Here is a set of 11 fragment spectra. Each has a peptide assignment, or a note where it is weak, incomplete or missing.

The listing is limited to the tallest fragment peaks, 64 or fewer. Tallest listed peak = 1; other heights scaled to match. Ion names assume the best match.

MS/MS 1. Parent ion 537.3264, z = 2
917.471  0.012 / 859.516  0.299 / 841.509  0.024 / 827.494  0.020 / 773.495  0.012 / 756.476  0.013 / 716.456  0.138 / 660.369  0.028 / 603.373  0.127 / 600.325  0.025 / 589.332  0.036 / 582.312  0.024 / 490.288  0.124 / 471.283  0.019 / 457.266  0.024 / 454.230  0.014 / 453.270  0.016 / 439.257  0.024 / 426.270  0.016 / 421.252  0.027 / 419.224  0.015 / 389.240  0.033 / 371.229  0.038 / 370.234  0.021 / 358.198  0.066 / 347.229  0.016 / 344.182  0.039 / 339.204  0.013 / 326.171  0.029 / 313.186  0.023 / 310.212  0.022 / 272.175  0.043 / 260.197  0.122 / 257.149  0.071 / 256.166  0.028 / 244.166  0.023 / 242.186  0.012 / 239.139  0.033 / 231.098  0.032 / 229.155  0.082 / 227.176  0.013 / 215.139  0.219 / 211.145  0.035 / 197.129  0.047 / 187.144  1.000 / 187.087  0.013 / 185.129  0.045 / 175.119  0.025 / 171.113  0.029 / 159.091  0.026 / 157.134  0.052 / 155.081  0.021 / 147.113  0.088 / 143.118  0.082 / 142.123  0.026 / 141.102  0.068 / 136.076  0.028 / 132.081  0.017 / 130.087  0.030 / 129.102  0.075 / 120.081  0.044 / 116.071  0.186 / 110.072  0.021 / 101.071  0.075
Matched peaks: y1-H2O at 129.102; y1-NH3 at 130.087; y1 at 147.113; a2 at 187.144; b2-H2O at 197.129; b2 at 215.139; int(LL) at 227.176; int(LE[+14.0157]-CO) at 229.155; int(TE) at 231.098; int(LE[+14.0157]-H2O) at 239.139; y2-H2O at 242.186; int(LE[+14.0157]) at 257.149; y2 at 260.197; int(LTE-H2O) at 326.171; int(LTE) at 344.182; b3 at 358.198; int(LE[+14.0157]L) at 370.234; y3-H2O at 371.229; y3 at 389.240; y7-H2O^2+ at 421.252; b4-H2O at 453.270; int(LLTE) at 457.266; b4 at 471.283; y4 at 490.288; y5 at 603.373; y6 at 716.456; y7-H2O at 841.509; y7 at 859.516
Top candidate: TLE[+14.0157]LLTELK (0.90)
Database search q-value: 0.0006
Protein: Ferric uptake regulation protein (fur, P54574)
Organism: Bacillus subtilis

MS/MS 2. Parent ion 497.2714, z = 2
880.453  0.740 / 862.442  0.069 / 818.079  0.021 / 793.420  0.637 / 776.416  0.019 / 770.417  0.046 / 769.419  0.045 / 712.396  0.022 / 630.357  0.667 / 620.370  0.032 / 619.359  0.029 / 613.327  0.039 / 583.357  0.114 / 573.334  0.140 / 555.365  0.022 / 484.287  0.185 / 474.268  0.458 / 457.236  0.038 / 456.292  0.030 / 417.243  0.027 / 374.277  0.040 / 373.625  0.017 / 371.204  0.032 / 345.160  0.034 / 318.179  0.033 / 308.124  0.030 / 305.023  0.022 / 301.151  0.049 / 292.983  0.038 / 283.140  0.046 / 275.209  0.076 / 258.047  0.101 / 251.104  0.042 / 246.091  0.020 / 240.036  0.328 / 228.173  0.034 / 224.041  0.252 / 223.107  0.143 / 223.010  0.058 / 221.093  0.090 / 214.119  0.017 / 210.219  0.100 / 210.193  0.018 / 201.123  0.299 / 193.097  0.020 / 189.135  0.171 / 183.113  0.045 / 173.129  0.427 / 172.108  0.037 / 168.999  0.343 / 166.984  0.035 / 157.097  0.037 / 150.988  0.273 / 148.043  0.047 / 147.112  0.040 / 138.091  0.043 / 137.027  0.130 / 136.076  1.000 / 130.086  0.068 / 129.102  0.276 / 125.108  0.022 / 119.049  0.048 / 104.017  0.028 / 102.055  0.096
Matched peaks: E immonium at 102.055; int(GV-CO) at 129.102; Y immonium at 136.076; int(GV) at 157.097; y1-NH3 at 172.108; a2 at 173.129; b2-H2O at 183.113; y1 at 189.135; int(YG-CO) at 193.097; b2 at 201.123; int(GVG) at 214.119; int(YG) at 221.093; int(SY-CO) at 223.107; int(SY) at 251.104; y2-NH3 at 301.151; int(SYG) at 308.124; y2 at 318.179; y3 at 417.243; y4-NH3 at 457.236; y4 at 474.268; y5 at 573.334; y6-NH3 at 613.327; y6 at 630.357; y7 at 793.420; y8-H2O at 862.442; y8 at 880.453
Top candidate: ISYGVGVER[+14.0157] (0.90)
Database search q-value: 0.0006
Protein: Large ribosomal subunit protein bL19 (rplS, O31742)
Organism: Bacillus subtilis

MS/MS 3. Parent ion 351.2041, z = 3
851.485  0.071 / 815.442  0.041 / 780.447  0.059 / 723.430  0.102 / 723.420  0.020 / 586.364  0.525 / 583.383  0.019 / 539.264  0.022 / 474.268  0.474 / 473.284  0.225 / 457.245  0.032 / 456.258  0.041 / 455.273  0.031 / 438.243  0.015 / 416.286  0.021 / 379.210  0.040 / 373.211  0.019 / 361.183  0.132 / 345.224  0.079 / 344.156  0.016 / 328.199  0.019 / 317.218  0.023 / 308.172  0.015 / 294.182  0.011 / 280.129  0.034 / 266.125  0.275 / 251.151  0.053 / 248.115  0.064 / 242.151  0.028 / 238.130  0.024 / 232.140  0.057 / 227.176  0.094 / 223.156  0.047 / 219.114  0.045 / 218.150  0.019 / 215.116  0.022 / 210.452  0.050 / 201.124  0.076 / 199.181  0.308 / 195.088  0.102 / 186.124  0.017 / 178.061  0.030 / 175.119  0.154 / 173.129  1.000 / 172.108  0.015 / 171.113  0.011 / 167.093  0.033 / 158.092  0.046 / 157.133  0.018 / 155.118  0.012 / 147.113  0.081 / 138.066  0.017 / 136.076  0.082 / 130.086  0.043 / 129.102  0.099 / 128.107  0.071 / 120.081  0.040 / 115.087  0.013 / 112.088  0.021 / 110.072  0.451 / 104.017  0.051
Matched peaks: H immonium at 110.072; R-NH3 immonium at 112.088; y1-NH3 at 158.092; int(GH-CO) at 167.093; int(LG) at 171.113; a2 at 173.129; y1 at 175.119; int(GH) at 195.088; b2 at 201.124; y2-NH3 at 215.116; int(HL-CO) at 223.156; y2 at 232.140; int(LQ) at 242.151; int(HL) at 251.151; int(AGH) at 266.125; int(GHL) at 308.172; y3-NH3 at 328.199; y3 at 345.224; int(HLQ) at 379.210; y4-H2O at 455.273; y4-NH3 at 456.258; y4 at 473.284; y5 at 586.364; y6 at 723.430; y7 at 780.447; y8 at 851.485
Top candidate: SLAGHLQLGR (0.99)
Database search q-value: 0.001
Protein: Transketolase (tkt, P45694)
Organism: Bacillus subtilis
Specificity: one end was not made by the enzyme

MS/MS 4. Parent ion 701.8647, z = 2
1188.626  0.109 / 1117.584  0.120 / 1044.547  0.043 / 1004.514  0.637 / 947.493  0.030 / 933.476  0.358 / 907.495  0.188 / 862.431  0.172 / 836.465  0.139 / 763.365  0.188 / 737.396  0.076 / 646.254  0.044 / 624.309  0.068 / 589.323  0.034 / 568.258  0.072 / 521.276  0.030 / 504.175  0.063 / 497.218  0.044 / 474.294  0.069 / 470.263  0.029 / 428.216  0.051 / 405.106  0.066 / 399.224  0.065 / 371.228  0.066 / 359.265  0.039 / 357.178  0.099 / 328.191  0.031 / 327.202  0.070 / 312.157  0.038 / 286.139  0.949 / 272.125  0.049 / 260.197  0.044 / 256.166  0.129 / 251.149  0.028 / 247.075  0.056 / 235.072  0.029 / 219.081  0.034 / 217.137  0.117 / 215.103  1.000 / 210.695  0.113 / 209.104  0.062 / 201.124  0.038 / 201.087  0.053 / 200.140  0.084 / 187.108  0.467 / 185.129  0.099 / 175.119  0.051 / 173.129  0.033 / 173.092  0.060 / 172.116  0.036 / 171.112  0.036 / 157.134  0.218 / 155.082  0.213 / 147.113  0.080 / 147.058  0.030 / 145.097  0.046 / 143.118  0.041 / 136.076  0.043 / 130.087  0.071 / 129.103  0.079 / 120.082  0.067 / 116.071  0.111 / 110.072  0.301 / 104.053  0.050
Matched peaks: y1-H2O at 129.103; y1-NH3 at 130.087; int(AV-CO) at 143.118; y1 at 147.113; int(AI-CO) at 157.134; int(AV) at 171.112; int(AI) at 185.129; a2 at 187.108; b2 at 215.103; int(AIA) at 256.166; y2 at 260.197; b3 at 286.139; int(AIAA) at 327.202; y3 at 359.265; a4 at 371.228; b4 at 399.224; int(C[+71.0371]DD) at 405.106; b5 at 470.263; y4 at 474.294; int(VC[+71.0371]DD) at 504.175; y5 at 589.323; y6 at 763.365; y7 at 862.431; y8 at 933.476; y9 at 1004.514; y10 at 1117.584; y11 at 1188.626
Top candidate: AE[+14.0157]AIAAVC[+71.0371]DDVLK (0.40)

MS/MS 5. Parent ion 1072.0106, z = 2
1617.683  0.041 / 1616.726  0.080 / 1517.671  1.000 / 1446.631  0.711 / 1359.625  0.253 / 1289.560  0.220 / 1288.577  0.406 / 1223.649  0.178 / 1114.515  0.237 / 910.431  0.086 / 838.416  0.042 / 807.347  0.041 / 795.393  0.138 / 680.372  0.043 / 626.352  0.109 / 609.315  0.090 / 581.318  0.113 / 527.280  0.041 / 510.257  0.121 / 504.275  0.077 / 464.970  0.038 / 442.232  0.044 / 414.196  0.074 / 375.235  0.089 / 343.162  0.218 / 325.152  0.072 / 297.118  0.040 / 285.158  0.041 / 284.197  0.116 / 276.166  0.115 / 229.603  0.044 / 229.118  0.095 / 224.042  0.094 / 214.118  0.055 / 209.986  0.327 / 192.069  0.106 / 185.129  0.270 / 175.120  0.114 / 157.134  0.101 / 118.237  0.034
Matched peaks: a2 at 157.134; y1 at 175.120; b2 at 185.129; int(NV) at 214.118; int(VE) at 229.118; y2 at 276.166; b3 at 284.197; int(NVA) at 285.158; int(VEN-H2O) at 325.152; int(VEN) at 343.162; y3 at 375.235; int(ENVA) at 414.196; int(VENV) at 442.232; y4 at 504.275; b5-NH3 at 510.257; b5 at 527.280; b6-NH3 at 609.315; b6 at 626.352; b7-NH3 at 680.372; y6 at 795.393; b9-NH3 at 838.416; y7 at 910.431; y9 at 1114.515; y10 at 1288.577; y11 at 1359.625; y12 at 1446.631; y13 at 1517.671; y14 at 1616.726
Top candidate: ALVENVASAC[+71.0371]GFDQYEVTR (0.90)
Protein: Isoleucine--tRNA ligase (ileS, Q45477)
Organism: Bacillus subtilis

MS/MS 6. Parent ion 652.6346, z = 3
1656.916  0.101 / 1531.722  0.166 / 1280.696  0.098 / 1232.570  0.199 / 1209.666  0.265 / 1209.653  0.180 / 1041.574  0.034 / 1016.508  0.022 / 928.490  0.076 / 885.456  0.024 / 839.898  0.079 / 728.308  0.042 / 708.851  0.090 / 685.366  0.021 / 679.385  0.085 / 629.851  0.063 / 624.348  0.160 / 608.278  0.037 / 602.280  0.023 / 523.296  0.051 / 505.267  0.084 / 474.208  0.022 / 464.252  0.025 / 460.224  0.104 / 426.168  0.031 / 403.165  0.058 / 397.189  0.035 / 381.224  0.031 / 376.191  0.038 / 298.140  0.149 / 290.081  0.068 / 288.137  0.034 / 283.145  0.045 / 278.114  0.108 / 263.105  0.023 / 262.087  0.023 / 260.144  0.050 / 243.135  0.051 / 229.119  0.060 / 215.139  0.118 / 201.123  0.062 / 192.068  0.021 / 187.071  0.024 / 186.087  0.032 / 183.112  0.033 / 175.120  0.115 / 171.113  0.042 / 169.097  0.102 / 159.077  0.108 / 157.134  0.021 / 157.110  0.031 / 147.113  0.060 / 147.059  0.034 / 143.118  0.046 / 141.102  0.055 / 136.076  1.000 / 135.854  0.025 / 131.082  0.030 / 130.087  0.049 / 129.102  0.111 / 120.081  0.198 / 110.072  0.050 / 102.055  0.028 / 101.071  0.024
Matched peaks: E immonium at 102.055; F immonium at 120.081; Y immonium at 136.076; int(AP-CO) at 141.102; int(LG-CO) at 143.118; y1-H2O at 157.110; int(GE-CO) at 159.077; int(AP) at 169.097; int(LG) at 171.113; y1 at 175.120; int(GE) at 187.071; int(DL-CO) at 201.123; int(DL) at 229.119; int(N[+0.9840]C[+71.0371]-CO) at 262.087; int(FD) at 263.105; b3 at 278.114; int(N[+0.9840]C[+71.0371]) at 290.081; int(FDL) at 376.191; int(YFD) at 426.168; y7^2+ at 460.224; y3 at 505.267; y4-H2O at 602.280; y10-NH3^2+ at 608.278; y12^2+ at 708.851; y14^2+ at 839.898; y10 at 1232.570; y13 at 1531.722
Top candidate: GGYFDLAPTDLGEN[+0.9840]C[+71.0371]RR (0.75)

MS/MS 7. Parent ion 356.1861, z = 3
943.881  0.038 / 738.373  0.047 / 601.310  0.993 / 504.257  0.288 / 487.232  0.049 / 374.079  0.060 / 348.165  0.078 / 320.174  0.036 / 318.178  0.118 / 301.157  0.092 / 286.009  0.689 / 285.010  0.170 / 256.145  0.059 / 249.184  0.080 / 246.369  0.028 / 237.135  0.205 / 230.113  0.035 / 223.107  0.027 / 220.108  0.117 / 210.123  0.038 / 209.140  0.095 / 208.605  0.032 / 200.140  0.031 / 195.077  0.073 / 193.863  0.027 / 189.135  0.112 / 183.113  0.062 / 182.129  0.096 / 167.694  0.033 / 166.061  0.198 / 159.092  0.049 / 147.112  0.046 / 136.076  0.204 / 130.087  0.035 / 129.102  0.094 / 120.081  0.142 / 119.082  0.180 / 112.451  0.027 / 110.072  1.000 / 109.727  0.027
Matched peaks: H immonium at 110.072; W immonium at 159.092; y1 at 189.135; int(VH-CO) at 209.140; b2 at 230.113; int(VH) at 237.135; y4^2+ at 301.157; y2 at 318.178; y3-NH3 at 487.232; y3 at 504.257; y4 at 601.310; y5 at 738.373
Top candidate: TQVHPWER[+14.0157] (0.65); TQVHPWE[+14.0157]R (0.20)
Positional isomers that this scan does not fully resolve.
Protein: Glutamine synthetase (glnA, P12425)
Organism: Bacillus subtilis

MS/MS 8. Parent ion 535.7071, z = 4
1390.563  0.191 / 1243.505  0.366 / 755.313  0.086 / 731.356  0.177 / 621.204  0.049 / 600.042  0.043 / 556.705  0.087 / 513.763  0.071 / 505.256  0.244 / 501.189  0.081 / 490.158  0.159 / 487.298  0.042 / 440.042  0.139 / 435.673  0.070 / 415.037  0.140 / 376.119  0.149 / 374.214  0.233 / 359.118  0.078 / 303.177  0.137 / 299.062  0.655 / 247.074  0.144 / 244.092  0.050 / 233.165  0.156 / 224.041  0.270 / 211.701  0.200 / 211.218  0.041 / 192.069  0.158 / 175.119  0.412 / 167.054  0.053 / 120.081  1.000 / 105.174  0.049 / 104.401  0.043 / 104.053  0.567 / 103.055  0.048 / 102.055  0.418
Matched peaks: E immonium at 102.055; M immonium at 104.053; F immonium at 120.081; y1 at 175.119; int(EN) at 244.092; b2 at 247.074; y2 at 303.177; int(DEN) at 359.118; y3 at 374.214; b3 at 376.119; y7^2+ at 435.673; b4 at 490.158; y8^2+ at 501.189; y4 at 505.256; y9-H2O^2+ at 556.705; b5 at 621.204; y6 at 731.356; y10 at 1243.505; y11 at 1390.563
Top candidate: MDENMEFLEMDPEMAQR with an aluminium ion in place of three protons (+23.958 Da) (unlocalised) (0.90)
Protein: Vegetative protein 296 (sufC, P80866)
Organism: Bacillus subtilis

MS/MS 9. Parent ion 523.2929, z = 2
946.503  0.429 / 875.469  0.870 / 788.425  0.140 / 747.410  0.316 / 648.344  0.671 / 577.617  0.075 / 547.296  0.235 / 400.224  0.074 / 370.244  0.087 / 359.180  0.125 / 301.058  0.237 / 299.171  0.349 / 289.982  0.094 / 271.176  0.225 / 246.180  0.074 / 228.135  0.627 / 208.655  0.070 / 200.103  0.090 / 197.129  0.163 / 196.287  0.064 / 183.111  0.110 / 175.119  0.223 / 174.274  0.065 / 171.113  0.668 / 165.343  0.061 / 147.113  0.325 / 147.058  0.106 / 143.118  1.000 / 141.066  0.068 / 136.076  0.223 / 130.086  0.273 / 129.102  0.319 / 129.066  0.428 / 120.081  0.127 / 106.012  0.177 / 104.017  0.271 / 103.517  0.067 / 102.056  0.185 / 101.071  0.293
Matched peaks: int(AG-CO) at 101.071; int(AG) at 129.066; a2 at 143.118; b2 at 171.113; y1 at 175.119; int(AGA) at 200.103; b3 at 228.135; a4 at 271.176; b4 at 299.171; y2-H2O at 359.180; y4 at 547.296; y5 at 648.344; y6 at 747.410; y8 at 875.469; y9 at 946.503
Top candidate: VAGAVTGLW[+15.9949]R (0.70)

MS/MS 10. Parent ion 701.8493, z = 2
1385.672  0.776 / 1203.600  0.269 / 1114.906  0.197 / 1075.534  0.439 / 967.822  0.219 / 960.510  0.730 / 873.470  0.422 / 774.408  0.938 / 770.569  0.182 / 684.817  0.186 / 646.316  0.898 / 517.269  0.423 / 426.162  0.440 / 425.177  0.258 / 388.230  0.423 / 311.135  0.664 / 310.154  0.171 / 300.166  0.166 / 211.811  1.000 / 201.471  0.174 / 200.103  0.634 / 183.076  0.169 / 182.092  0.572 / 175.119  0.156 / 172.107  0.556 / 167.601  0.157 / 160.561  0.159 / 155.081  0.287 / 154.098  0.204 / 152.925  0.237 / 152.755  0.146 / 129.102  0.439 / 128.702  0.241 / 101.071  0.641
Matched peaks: a1 at 101.071; a2 at 172.107; y1 at 175.119; b2-H2O at 182.092; b2-NH3 at 183.076; b2 at 200.103; a3 at 300.166; b3-H2O at 310.154; b3-NH3 at 311.135; b4-H2O at 425.177; b4-NH3 at 426.162; y4 at 517.269; y5 at 646.316; y6 at 774.408; y7 at 873.470; y8 at 960.510; y9 at 1075.534; y10 at 1203.600
Top candidate: QAQDSVKEE[+14.0157]AQR (0.40); QAQDSVKEEAQR[+14.0157] (0.30)
Positional isomers that this scan does not fully resolve.

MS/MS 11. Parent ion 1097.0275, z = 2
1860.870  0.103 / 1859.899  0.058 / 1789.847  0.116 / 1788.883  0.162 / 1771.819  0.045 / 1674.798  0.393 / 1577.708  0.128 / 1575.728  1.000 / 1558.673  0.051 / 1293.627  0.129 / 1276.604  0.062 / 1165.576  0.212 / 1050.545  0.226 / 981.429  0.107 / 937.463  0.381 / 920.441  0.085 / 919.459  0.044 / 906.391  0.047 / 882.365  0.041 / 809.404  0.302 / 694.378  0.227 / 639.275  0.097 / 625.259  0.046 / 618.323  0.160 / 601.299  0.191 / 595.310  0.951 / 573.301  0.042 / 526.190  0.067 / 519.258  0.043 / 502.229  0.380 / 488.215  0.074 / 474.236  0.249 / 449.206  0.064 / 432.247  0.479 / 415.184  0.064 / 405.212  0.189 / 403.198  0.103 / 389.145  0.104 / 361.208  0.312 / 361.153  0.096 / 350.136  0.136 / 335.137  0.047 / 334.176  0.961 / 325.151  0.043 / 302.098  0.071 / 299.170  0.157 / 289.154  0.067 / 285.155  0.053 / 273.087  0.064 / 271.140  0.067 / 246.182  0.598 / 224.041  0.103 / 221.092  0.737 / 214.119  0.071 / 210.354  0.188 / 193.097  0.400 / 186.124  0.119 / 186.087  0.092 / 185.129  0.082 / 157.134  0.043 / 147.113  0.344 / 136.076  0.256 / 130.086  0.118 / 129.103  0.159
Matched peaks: y1-H2O at 129.103; y1-NH3 at 130.086; Y immonium at 136.076; y1 at 147.113; int(LA-CO) at 157.134; int(LA) at 185.129; int(AN) at 186.087; int(NV-CO) at 186.124; a2 at 193.097; int(NV) at 214.119; b2 at 221.092; y2 at 246.182; int(ANV) at 285.155; int(LAN) at 299.170; b3 at 334.176; int(YAD) at 350.136; y3 at 361.208; b4 at 405.212; y4 at 432.247; int(DVYA) at 449.206; b5-NH3 at 502.229; b5 at 519.258; y5 at 595.310; b6-NH3 at 601.299; b6 at 618.323; y6 at 694.378; y7 at 809.404; y8-H2O at 919.459; y8-NH3 at 920.441; y8 at 937.463; y9 at 1050.545; y10 at 1165.576; y11-NH3 at 1276.604; y11 at 1293.627; y14 at 1575.728; y15 at 1674.798; y16-NH3 at 1771.819
Top candidate: GYLANVN[-17.0265]GQQDIQDVYADVK (0.60); GYLANVNGQ[-17.0265]QDIQDVYADVK (0.10)
Positional isomers that this scan does not fully resolve.

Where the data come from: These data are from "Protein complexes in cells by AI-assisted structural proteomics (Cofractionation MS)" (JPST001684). Sample origin: Bacillus subtilis subsp. subtilis str. 168. The proteins underwent trypsin digestion. The instrument in this experiment was Q Exactive.